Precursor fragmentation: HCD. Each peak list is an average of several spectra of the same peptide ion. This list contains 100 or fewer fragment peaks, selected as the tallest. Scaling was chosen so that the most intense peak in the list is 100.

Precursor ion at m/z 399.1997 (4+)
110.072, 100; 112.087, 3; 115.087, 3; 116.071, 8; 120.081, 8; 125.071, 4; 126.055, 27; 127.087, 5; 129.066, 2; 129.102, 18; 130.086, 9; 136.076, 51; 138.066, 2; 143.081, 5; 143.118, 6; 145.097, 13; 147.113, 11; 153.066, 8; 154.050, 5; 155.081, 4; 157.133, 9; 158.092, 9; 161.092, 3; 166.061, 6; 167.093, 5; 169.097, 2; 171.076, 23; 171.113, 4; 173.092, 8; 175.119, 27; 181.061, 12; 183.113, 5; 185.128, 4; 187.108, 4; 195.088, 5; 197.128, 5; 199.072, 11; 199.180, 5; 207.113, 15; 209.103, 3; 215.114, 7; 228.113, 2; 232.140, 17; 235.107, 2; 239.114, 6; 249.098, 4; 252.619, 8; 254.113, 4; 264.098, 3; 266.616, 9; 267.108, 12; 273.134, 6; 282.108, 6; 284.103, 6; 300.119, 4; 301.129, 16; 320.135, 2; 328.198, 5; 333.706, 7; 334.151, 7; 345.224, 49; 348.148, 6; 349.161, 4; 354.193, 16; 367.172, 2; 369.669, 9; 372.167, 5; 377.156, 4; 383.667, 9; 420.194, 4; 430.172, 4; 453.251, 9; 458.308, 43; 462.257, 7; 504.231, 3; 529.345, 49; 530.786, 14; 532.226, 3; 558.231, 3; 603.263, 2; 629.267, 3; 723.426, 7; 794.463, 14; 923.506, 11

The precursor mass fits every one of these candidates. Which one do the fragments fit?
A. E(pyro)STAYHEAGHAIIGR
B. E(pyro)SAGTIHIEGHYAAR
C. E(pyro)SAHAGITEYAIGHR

A; E(pyro)STAYHEAGHAIIGR. How many b and y ions does each candidate match? 14 for A, 3 for B and 2 for C.

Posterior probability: 0.99
What each peak is: 110.072 [imm. H]; 136.076 [imm. Y]; 345.224 [y3]; 529.345 [y5]; 458.308 [y4]; 175.119 [y1]; 171.076 [a2]; 232.140 [y2]; 354.193 [y10^3]; 301.129 [internal YH]; 207.113 [internal AY-28]; 530.786 [y10^2]; 794.463 [y8]; 145.097 [internal TA-28]; 181.061 [b2-18]; 267.108 [internal HE]; 923.506 [y9]; 199.072 [b2]; 453.251 [y9-18^2]; 158.092 [y1-17]; 157.133 [internal AI-28]; 173.092 [internal TA]; 723.426 [y7]; 462.257 [y9^2]; 215.114 [y2-17]; 333.706 [y6^2]; 273.134 [internal YH-28]; 143.118 [internal IG-28]; 282.108 [b3-18]; 239.114 [internal HE-28]; 328.198 [y3-17]; 372.167 [internal AYH]; 167.093 [internal GH-28]; 195.088 [internal GH]; 185.128 [internal AI]; 249.098 [internal HE-18]; 430.172 [internal YHE]; 155.081 [internal TA-18]; 171.113 [internal IG]; 300.119 [b3]; 112.087 [imm. R-17]; 209.103 [internal HA]; 129.066 [internal AG]; 235.107 [internal AY]